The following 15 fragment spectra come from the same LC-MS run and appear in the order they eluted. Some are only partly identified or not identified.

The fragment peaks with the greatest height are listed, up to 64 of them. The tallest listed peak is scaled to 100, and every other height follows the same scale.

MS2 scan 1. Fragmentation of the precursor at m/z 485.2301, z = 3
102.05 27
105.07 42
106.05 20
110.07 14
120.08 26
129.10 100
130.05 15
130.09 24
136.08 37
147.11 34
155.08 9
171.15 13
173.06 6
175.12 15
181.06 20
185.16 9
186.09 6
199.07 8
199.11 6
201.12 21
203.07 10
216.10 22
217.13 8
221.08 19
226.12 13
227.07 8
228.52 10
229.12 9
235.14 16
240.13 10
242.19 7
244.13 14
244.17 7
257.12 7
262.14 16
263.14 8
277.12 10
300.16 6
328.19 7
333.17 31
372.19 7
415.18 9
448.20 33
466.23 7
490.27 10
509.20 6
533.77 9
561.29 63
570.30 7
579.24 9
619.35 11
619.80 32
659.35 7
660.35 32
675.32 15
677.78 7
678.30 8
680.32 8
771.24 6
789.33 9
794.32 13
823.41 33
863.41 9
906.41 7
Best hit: SQGDDKYVIDADK
Confidence: secure
Could also be: nothing close
Share of listed intensity explained: 52% | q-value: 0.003 | Termini: one end was not made by the enzyme
Fragment ions: 129.10 y1-H2O+, 130.09 y1-NH3+, 136.08 Imm-Y, 147.11 y1+, 199.07 b2-NH3+, 216.10 b2+, 244.13 y2-H2O+, 262.14 y2+, 300.16 internal-IDA, 328.19 internal-VID, 333.17 y3+, 415.18 internal-IDAD, 448.20 y4+, 533.77 y9++, 561.29 y5+, 619.80 y11++, 660.35 y6+, 675.32 y12-NH3++, 794.32 b7+, 823.41 y7+

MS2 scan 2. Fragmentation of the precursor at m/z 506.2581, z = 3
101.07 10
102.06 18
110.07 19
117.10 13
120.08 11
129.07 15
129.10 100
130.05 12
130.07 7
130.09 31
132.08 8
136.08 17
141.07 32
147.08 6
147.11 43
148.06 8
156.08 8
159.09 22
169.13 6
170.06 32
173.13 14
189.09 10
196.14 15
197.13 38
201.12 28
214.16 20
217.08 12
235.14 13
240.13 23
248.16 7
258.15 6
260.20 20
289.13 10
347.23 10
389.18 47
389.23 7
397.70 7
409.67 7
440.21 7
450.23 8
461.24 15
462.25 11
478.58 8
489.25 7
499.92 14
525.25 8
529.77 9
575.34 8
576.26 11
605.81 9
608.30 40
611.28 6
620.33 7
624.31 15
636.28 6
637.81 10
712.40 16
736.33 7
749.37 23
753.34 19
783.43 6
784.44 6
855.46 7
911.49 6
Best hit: QISEM[+15.9949]QAHIDSLK selected as M+1
Confidence: secure
Could also be: nothing close
Share of listed intensity explained: 38% | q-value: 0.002
Fragment ions: 101.07 a1+, 102.06 Imm-E, 110.07 Imm-H, 129.10 y1-H2O+, 130.09 y1-NH3+, 147.11 y1+, 214.16 a2+, 260.20 y2+, 347.23 y3+, 440.21 b4-H2O+, 462.25 y4+, 499.92 parent-H2O+++, 529.77 y9++, 575.34 y5+, 576.26 b10-H2O++, 605.81 y11-CH4SO++, 637.81 y11++, 712.40 y6+, 783.43 y7+, 911.49 y8+

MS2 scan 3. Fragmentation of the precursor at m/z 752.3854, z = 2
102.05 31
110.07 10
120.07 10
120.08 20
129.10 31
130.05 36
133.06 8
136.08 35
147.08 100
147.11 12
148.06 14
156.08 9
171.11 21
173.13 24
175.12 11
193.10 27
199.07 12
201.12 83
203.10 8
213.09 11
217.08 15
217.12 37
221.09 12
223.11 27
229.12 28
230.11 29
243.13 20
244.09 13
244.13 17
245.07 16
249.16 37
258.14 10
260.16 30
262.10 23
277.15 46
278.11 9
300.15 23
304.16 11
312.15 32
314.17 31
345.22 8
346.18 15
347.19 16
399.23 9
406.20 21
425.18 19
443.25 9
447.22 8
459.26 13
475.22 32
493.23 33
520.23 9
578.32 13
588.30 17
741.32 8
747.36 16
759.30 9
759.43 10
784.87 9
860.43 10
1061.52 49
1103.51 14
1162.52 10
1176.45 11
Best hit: VAEVENIQVTDER selected as M+2
Confidence: probable
Could also be: nothing close
Share of listed intensity explained: 12% | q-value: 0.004
Fragment ions: 102.05 Imm-E, 171.11 b2+, 175.12 y1+, 300.15 b3+, 304.16 y2+, 399.23 b4+, 520.23 y4+, 747.36 y6+, 860.43 y7+, 1103.51 y9+

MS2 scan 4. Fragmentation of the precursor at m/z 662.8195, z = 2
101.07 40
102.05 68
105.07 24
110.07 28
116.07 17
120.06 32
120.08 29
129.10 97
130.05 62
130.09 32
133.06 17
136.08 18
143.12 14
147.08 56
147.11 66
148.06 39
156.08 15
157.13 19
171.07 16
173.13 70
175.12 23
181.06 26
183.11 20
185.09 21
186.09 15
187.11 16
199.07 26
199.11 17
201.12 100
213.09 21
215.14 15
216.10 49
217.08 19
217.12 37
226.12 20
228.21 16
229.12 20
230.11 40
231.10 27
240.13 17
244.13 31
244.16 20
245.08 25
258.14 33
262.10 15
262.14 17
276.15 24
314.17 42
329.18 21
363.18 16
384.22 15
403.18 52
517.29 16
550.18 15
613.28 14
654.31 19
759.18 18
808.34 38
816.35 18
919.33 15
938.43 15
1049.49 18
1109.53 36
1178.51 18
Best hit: SQLDNIDIQEK with a sodium ion in place of a proton (+21.982 Da) (unlocalised)
Confidence: probable
Could also be: nothing close
Fragment ions: 101.07 Imm-Q, 102.05 Imm-E, 129.10 y1-H2O+, 130.09 y1-NH3+, 147.11 y1+, 199.07 b2-NH3+, 216.10 b2+, 258.14 y2-H2O+, 276.15 y2+, 329.18 b3+, 517.29 y4+, 654.31 y5+, 808.34 b7+, 1049.49 b9+, 1109.53 y9+, 1178.51 b10+

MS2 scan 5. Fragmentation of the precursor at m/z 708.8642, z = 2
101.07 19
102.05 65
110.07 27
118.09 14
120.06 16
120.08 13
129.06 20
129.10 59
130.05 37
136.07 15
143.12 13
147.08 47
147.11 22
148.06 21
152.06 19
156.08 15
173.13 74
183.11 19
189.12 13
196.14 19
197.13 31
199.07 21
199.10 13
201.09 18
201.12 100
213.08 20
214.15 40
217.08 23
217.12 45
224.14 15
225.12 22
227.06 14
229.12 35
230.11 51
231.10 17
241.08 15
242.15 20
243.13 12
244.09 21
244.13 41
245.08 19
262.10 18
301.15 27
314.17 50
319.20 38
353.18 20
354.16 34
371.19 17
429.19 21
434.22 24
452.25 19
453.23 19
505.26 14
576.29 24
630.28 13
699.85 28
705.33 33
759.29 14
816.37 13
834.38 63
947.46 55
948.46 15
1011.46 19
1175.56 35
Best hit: QIEVIEEAAN[+0.9840]TAK
Confidence: secure
Could also be: nothing close
Share of listed intensity explained: 46% | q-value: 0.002
Fragment ions: 101.07 a1+, 102.05 Imm-E, 129.10 y1-H2O+, 147.11 y1+, 201.12 y2-NH3+, 214.15 a2+, 224.14 b2-H2O+, 225.12 b2-NH3+, 242.15 b2+, 319.20 y3+, 353.18 b3-H2O+, 354.16 b3-NH3+, 371.19 b3+, 434.22 y4+, 452.25 b4-H2O+, 453.23 b4-NH3+, 505.26 y5+, 576.29 y6+, 699.85 parent-H2O++, 705.33 y7+, 816.37 y8-H2O+, 834.38 y8+, 947.46 y9+, 1175.56 y11+

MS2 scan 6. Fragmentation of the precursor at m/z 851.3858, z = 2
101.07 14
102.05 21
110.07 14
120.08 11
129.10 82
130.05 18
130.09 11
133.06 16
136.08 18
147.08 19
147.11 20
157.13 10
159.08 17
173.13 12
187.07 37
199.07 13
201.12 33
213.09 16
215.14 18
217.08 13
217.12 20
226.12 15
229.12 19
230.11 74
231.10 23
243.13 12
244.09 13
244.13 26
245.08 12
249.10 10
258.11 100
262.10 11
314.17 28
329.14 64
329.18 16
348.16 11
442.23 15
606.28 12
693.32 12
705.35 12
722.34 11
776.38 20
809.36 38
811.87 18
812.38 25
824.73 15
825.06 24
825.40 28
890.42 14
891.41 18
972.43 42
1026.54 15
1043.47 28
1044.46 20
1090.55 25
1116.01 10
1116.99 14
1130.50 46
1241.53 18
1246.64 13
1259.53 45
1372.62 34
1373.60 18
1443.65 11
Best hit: DAAALESAYSDETMVK selected as M+1
Confidence: secure
Could also be: nothing close
Share of listed intensity explained: 59% | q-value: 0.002
Fragment ions: 102.05 Imm-E, 129.10 y1-H2O+, 130.09 y1-NH3+, 136.08 Imm-Y, 147.11 y1+, 159.08 a2+, 187.07 b2+, 199.07 internal-ES-H2O, 213.09 internal-ET-H2O, 215.14 internal-LE-CO, 217.08 internal-ES, 230.11 a3+, 231.10 internal-ET, 243.13 internal-LE, 245.08 internal-DE, 258.11 b3+, 314.17 internal-ALE, 329.14 b4+, 442.23 b5+, 722.34 y6+, 809.36 y7+, 972.43 y8+, 1043.47 y9+, 1130.50 y10+, 1241.53 y11-H2O+, 1259.53 y11+, 1372.62 y12+, 1443.65 y13+

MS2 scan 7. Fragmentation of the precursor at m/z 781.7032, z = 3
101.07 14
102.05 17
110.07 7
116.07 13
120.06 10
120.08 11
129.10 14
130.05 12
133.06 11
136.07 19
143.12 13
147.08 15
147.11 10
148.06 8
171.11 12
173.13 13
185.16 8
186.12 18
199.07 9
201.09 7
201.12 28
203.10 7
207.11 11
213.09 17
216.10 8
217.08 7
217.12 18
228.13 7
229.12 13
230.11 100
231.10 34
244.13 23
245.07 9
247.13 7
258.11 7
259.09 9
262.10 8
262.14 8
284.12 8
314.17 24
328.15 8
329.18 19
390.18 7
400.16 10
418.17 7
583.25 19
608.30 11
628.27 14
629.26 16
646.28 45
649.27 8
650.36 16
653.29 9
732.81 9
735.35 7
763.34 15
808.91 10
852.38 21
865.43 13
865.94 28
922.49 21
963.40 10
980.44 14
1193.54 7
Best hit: AVASDYETQIANVQAQADEYR selected as M+1
Confidence: probable
Could also be: nothing close
Share of listed intensity explained: 17% | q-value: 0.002
Fragment ions: 101.07 Imm-Q, 102.05 Imm-E, 136.07 Imm-Y, 143.12 a2+, 171.11 b2+, 329.18 b4+, 653.29 y5+, 852.38 y7+, 963.40 y8-NH3+, 980.44 y8+, 1193.54 y10+

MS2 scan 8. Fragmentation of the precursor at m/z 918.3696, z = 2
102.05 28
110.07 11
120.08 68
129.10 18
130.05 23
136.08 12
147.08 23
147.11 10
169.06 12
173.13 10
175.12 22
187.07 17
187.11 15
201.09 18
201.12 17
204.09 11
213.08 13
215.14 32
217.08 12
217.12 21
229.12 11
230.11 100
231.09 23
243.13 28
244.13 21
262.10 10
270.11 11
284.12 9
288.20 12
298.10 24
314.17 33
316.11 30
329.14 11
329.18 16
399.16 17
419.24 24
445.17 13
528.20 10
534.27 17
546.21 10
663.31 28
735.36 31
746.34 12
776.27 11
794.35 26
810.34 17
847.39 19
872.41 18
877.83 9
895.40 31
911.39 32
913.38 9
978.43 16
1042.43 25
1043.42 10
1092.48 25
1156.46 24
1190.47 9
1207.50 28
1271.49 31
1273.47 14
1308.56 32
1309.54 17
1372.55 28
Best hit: EGEFTDNM[+15.9949]TMEDMIR selected as M+1
Confidence: uncertain
Could also be: EGEFTDNMTM[+15.9949]EDMIR selected as M+1, outside chance
Fragment ions, taking the likeliest candidate: 102.05 a1+, 120.08 Imm-F, 169.06 b2-H2O+, 175.12 y1+, 187.07 b2+, 288.20 y2+, 298.10 b3-H2O+, 316.11 b3+, 419.24 y3+, 445.17 b4-H2O+, 534.27 y4+, 546.21 b5-H2O+, 663.31 y5+, 776.27 b7-NH3+, 794.35 y6+, 895.40 y7+, 978.43 y8-CH4SO+, 1042.43 y8+, 1092.48 y9-CH4SO+, 1156.46 y9+, 1207.50 y10-CH4SO+, 1271.49 y10+, 1372.55 y11+

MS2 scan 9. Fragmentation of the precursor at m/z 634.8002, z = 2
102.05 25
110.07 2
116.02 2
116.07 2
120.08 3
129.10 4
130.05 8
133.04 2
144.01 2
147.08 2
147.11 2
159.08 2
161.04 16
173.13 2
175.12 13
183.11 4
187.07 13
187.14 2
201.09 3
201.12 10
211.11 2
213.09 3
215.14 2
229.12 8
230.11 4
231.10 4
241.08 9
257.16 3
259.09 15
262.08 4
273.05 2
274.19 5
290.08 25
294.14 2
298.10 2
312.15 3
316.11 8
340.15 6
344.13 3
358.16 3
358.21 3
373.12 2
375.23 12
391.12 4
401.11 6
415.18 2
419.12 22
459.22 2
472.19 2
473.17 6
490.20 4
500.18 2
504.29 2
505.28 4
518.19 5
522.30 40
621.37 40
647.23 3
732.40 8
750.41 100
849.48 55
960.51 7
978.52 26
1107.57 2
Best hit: CGEEVEVFTVR selected as M+1
Confidence: probable
Could also be: nothing close
Fragment ions: 102.05 Imm-E, 120.08 Imm-F, 133.04 a2+, 159.08 internal-GE-CO, 161.04 b2+, 173.13 internal-TV-CO, 175.12 y1+, 183.11 internal-TV-H2O, 187.07 internal-GE, 201.12 internal-TV, 211.11 internal-EV-H2O, 229.12 internal-EV, 231.10 internal-EE-CO, 241.08 internal-EE-H2O, 257.16 y2-NH3+, 259.09 internal-EE, 262.08 a3+, 274.19 y2+, 290.08 b3+, 298.10 internal-GEE-H2O, 316.11 internal-GEE, 340.15 internal-EEV-H2O, 358.16 internal-EEV, 358.21 y3-NH3+, 375.23 y3+, 391.12 a4+, 401.11 b4-H2O+, 415.18 internal-GEEV, 419.12 b4+, 490.20 a5+, 500.18 b5-H2O+, 504.29 y4-H2O+, 505.28 y4-NH3+, 518.19 b5+, 522.30 y4+, 621.37 y5+, 647.23 b6+, 732.40 y6-H2O+, 750.41 y6+, 849.48 y7+, 960.51 y8-H2O+, 978.52 y8+, 1107.57 y9+

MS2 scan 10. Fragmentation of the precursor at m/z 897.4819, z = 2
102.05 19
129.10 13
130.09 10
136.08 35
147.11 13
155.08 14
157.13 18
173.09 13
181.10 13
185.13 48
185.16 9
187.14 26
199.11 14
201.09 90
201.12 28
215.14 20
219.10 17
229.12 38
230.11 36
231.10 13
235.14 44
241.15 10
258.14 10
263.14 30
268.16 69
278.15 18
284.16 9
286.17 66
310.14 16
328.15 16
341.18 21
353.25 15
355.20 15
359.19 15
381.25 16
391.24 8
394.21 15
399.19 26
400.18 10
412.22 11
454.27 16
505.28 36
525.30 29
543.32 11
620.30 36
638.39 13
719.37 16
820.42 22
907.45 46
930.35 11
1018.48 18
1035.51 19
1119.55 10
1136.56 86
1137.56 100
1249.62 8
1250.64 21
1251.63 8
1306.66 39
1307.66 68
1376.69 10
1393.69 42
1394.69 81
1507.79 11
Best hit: LATLSGITQSTVDNLMK selected as M+2
Confidence: secure
Could also be: nothing close
Share of listed intensity explained: 66% | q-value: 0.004
Fragment ions: 129.10 y1-H2O+, 130.09 y1-NH3+, 147.11 y1+, 155.08 internal-AT-H2O, 157.13 a2+, 173.09 internal-AT, 185.13 b2+, 187.14 internal-TL-CO, 201.12 internal-LS, 215.14 internal-TL, 230.11 internal-TQ, 258.14 internal-LSG, 268.16 b3-H2O+, 278.15 y2+, 286.17 b3+, 359.19 internal-TLSG, 381.25 b4-H2O+, 391.24 y3+, 505.28 y4+, 525.30 b6-H2O+, 543.32 b6+, 620.30 y5+, 638.39 b7-H2O+, 719.37 y6+, 820.42 y7+, 907.45 y8+, 1018.48 y9-NH3+, 1035.51 y9+, 1136.56 y10+, 1137.56 y10+ M+1, 1306.66 y12+, 1307.66 y12+ M+1, 1393.69 y13+, 1394.69 y13+ M+1

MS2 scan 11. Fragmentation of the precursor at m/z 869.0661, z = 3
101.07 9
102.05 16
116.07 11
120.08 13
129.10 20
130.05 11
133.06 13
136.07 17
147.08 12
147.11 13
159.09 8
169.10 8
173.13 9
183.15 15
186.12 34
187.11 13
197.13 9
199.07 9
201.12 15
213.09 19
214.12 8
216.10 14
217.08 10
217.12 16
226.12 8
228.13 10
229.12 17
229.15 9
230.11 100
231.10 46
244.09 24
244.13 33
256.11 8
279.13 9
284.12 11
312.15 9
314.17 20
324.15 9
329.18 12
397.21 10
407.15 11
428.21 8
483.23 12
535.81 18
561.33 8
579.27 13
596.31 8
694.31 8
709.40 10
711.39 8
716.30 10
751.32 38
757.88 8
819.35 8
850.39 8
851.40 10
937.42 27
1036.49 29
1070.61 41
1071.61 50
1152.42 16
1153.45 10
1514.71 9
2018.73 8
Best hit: NEYSNDSNLDLTTVVSVGDTMEAK selected as M+3
Confidence: favoured
Could also be: nothing close
Fragment ions: 102.05 Imm-E, 129.10 y1-H2O+, 136.07 Imm-Y, 147.11 y1+, 201.12 y2-NH3+, 216.10 a2+, 226.12 internal-SVG-H2O, 244.09 b2+, 244.13 internal-SVG, 329.18 y3-H2O+, 407.15 b3+, 579.27 y5+, 694.31 y6+, 751.32 y7+, 850.39 y8+, 851.40 y8+ M+1, 937.42 y9+, 1036.49 y10+, 1152.42 b10+

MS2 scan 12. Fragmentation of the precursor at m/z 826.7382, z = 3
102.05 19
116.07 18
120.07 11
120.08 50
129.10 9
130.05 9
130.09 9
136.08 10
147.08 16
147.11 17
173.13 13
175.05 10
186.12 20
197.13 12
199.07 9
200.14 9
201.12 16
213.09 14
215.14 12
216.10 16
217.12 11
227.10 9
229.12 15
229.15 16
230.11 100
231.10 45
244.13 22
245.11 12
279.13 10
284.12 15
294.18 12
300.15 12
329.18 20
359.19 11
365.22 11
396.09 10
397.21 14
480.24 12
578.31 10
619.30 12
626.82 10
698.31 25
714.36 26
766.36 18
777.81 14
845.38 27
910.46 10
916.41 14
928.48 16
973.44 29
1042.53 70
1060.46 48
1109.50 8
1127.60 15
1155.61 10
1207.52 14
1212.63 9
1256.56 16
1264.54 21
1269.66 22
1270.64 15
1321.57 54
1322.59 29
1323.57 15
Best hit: TMRPEVLTNIGGFSGAFSMDAFK selected as M+2
Confidence: secure
Could also be: nothing close
Share of listed intensity explained: 54% | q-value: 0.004
Fragment ions: 102.05 Imm-E, 120.08 Imm-F, 129.10 y1-H2O+, 130.09 y1-NH3+, 147.11 y1+, 197.13 internal-LT-H2O, 201.12 internal-EV-CO, 215.14 internal-LT, 216.10 internal-TN, 227.10 internal-PE, 229.12 internal-EV, 294.18 y2+, 329.18 internal-LTN, 365.22 y3+, 480.24 y4+, 578.31 b10++, 626.82 b12-NH3++, 698.31 y6+, 714.36 b6+, 845.38 y7+, 910.46 b8-H2O+, 916.41 y8+, 928.48 b8+, 973.44 y9+, 1042.53 b9+, 1060.46 y10+, 1155.61 b10+, 1207.52 y11+, 1212.63 b11+, 1264.54 y12+, 1269.66 b12+, 1321.57 y13+

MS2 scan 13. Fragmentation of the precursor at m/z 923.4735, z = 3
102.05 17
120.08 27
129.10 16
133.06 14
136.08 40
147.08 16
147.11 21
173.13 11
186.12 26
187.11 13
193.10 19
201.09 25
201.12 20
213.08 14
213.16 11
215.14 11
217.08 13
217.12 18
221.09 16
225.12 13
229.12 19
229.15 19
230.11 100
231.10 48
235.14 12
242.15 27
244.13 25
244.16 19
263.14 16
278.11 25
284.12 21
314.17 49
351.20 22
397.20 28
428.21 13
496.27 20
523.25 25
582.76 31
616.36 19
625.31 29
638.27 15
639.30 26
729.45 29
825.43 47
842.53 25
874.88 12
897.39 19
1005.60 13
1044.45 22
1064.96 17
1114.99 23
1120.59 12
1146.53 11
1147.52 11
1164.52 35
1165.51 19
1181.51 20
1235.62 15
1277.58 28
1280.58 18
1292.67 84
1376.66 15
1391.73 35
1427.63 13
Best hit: IQQTDGKDYDLVVGDDYIIEQIVK selected as M+1
Confidence: uncertain
Could also be: IQQTDGKDYDIVVGDDYIIEQIVK selected as M+1, uncertain
Fragment ions, taking the likeliest candidate: 102.05 Imm-E, 129.10 y1-H2O+, 136.08 Imm-Y, 147.11 y1+, 225.12 b2-NH3+, 229.15 y2-NH3+, 242.15 b2+, 244.16 y4++, 582.76 b10++, 616.36 y5+, 639.30 b11++, 729.45 y6+, 842.53 y7+, 1005.60 y8+, 1164.52 b10+, 1277.58 b11+, 1292.67 y11+, 1376.66 b12+, 1391.73 y12+

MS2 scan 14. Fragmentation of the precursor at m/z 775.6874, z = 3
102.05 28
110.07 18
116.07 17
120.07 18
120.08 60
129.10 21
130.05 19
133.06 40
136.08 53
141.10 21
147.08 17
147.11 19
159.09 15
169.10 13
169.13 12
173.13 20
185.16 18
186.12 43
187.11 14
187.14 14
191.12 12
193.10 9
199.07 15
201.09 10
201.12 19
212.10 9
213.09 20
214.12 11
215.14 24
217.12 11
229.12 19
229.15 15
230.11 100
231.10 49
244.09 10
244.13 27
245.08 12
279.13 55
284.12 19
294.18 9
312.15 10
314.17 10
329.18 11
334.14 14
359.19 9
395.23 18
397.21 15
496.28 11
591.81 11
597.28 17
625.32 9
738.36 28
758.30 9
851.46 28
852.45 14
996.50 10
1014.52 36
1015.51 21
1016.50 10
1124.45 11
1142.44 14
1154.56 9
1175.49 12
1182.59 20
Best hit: FADYWDTENPAYLDEVTFK selected as M+1
Confidence: probable
Could also be: nothing close
Share of listed intensity explained: 31% | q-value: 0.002
Fragment ions: 102.05 Imm-E, 120.08 Imm-F, 129.10 y1-H2O+, 136.08 Imm-Y, 147.11 y1+, 159.09 Imm-W, 191.12 a2+, 294.18 y2+, 334.14 b3+, 395.23 y3+, 591.81 y10++, 738.36 y6+, 851.46 y7+, 996.50 y8-H2O+, 1014.52 y8+, 1142.44 b9+, 1182.59 y10+

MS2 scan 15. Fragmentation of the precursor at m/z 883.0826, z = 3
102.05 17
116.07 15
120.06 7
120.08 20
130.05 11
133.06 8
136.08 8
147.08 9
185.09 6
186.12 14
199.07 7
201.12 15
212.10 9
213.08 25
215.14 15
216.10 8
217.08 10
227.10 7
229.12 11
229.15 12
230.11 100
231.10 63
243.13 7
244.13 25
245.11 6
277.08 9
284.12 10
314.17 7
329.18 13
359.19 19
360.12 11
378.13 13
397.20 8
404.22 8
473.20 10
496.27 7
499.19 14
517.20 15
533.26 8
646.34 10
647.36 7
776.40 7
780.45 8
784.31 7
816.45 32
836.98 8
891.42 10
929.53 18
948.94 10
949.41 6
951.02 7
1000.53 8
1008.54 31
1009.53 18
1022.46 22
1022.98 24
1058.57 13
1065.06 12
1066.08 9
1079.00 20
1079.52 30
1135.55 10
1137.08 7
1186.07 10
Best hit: M[+15.9949]ETIIFDGEDGTELELGILEQTR and a sodium ion in place of a proton (+21.982 Da), position not fixed by the fragments
Confidence: probable
Could also be: nothing close
Fragment ions: 102.05 Imm-E, 120.08 Imm-F, 213.08 b2-CH4SO+, 277.08 b2+, 360.12 b3-H2O+, 378.13 b3+, 404.22 y3+, 473.20 b4-H2O+, 533.26 y4+, 646.34 y5+, 816.45 y7+, 891.42 y16++, 929.53 y8+, 948.94 y17++, 1022.46 y18++, 1058.57 y9+, 1079.00 y19++, 1135.55 y20++, 1186.07 y21++

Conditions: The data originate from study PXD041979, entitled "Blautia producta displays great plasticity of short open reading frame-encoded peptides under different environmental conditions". Organism: Blautia producta ATCC 27340 = DSM 2950. Sample conditions: strain: DSM 2950; genome: CP039126; material: cells; time: exponential phase; medium: YCFA; extract: low-molecular-weight fraction, basic depletion (ACN/TEAB). Digestion protease: trypsin. Spectra were acquired by HCD fragmentation.